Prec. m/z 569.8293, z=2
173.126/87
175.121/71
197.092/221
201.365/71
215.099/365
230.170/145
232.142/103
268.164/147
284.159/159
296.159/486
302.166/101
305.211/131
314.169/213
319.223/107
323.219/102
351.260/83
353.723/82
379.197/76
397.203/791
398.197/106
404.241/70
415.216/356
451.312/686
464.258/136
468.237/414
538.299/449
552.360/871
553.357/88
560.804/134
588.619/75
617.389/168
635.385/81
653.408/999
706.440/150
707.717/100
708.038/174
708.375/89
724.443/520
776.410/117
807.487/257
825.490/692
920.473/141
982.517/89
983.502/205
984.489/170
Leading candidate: [Acetyl]-ATVTATTK[TMTpro] (confidence 0.99)
Elemental formula: C43[13C]7H88N10[15N]2O17 | Calculated monoisotopic mass: 1137.6566 Da | Mass error: -11.0 ppm | Matched intensity: 70% | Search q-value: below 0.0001 | Neutral mass: 1137.644 Da
Fragment assignments:
173.126/87 <none>
175.121/71 <none>
197.092/221 <b2-H2O>
201.365/71 <none>
215.099/365 <b2>
230.170/145 <none>
232.142/103 <none>
268.164/147 <none>
284.159/159 <TVT-H2O internal>
296.159/486 <b3-H2O>
302.166/101 <TVT internal>
305.211/131 <tag ion>
314.169/213 <b3>
319.223/107 <none>
323.219/102 <none>
351.260/83 <none>
353.723/82 <y4-H2O++>
379.197/76 <none>
397.203/791 <b4-H2O>
398.197/106 <none>
404.241/70 <y5-H2O++>
415.216/356 <b4>
451.312/686 <y1>
464.258/136 <none>
468.237/414 <b5-H2O>
538.299/449 <none>
552.360/871 <y2>
553.357/88 <none>
560.804/134 <none>
588.619/75 <none>
617.389/168 <none>
635.385/81 <y3-H2O>
653.408/999 <y3>
706.440/150 <y4-H2O>
707.717/100 <none>
708.038/174 <none>
708.375/89 <none>
724.443/520 <y4>
776.410/117 <none>
807.487/257 <y5-H2O>
825.490/692 <y5>
920.473/141 <none>
982.517/89 <none>
983.502/205 <none>
984.489/170 <none>

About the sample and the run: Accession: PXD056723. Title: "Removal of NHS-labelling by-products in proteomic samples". Organisms in this study: Homo sapiens and Bos taurus. The study develops a post-labelling treatment to reverse over-labelling of serine, threonine and tyrosine residues by NHS-ester isobaric (TMT) reagents, aiming to improve identification and quantitation. A BSA/casein digest was treated with methanol, ammonium hydroxide, hydroxylamine or methylamine, and TMTpro-labelled Expi293 human cell peptides were quenched with Tris, hydroxylamine or methylamine, then pooled and phospho-enriched to test compatibility with phosphopeptides. Recorded for this sample: strain: Expi293; material: cell line tryptic peptides; treatment: Tris quench. The sample was digested using trypsin. Tandem mass spectra were obtained on Orbitrap Ascend by means of HCD fragmentation.